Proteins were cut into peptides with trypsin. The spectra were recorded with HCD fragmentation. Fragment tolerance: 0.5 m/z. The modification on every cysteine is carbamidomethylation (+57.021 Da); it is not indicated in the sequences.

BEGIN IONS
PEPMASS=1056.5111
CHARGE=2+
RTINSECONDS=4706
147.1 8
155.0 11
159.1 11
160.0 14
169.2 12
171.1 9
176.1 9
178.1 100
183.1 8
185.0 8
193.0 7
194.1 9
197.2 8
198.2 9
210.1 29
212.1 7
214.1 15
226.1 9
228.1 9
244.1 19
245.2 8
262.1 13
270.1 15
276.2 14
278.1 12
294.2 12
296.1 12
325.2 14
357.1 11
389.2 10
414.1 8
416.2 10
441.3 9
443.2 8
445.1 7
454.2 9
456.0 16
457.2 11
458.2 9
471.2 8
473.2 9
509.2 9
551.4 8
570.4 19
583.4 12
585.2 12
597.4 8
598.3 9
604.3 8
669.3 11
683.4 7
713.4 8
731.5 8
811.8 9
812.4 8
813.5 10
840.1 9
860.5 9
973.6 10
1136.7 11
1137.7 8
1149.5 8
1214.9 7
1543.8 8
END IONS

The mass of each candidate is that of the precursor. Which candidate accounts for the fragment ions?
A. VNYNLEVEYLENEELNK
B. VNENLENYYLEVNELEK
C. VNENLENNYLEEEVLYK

Best fit: B

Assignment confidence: 99%
Peak labels: 147.1 -> y(1)+; 197.2 -> b(2)-NH3+; 214.1 -> b(2)+; 276.2 -> y(2)+; 325.2 -> b(3)-H2O+; 389.2 -> y(3)+; 570.4 -> b(5)+; 713.4 -> y(6)-H2O+; 731.5 -> y(6)+; 813.5 -> b(7)+; 860.5 -> y(7)+; 973.6 -> y(8)+; 1136.7 -> y(9)+; 1137.7 -> y(9)+ iso1